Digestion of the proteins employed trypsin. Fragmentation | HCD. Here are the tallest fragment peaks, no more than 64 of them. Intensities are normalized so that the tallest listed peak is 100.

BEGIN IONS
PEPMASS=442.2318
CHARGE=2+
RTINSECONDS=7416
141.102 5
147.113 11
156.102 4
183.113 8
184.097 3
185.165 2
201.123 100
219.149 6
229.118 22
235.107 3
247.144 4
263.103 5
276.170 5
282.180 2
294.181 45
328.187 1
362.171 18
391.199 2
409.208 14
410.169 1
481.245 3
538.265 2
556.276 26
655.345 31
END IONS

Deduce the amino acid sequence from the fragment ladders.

Precursor m/z = 442.2318, charge = 2+, neutral mass = 882.449 Da.

From a start of water plus a proton (19.018), the y ions read from the C-terminal end:
y1 147.113: +128.095 = K
y2 294.181: +147.068 = F
y3 409.208: +115.027 = D
y4 556.276: +147.068 = F
y5 655.345: +99.069 = V
Remaining mass between the last y ion and MH+: 228.11 = a gap that fits D + L/I, or E + V, or M + P (order open)

The b series is read from the N-terminus and starts from a proton (1.007):
b2 229.118: +228.111 = a gap that fits D + L/I, or E + V, or M + P (order open)
b3 328.187: +99.069 = V

Result: [gap 228.111]VFDFK, incomplete where a mass is shown.

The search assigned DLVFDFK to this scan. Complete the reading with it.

- DL: calculated 228.111, observed 228.111
Total: 882.449 Da calculated, 882.449 Da from the precursor.

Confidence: 0.99
Explained peaks: 147.113 y1, 201.123 a2, 219.149 int(VF-CO), 229.118 b2, 235.107 int(FD-CO), 247.144 int(VF), 263.103 int(FD), 276.170 y2-H2O, 294.181 y2, 328.187 b3, 362.171 int(VFD), 391.199 y3-H2O, 409.208 y3, 410.169 int(FDF), 538.265 y4-H2O, 556.276 y4, 655.345 y5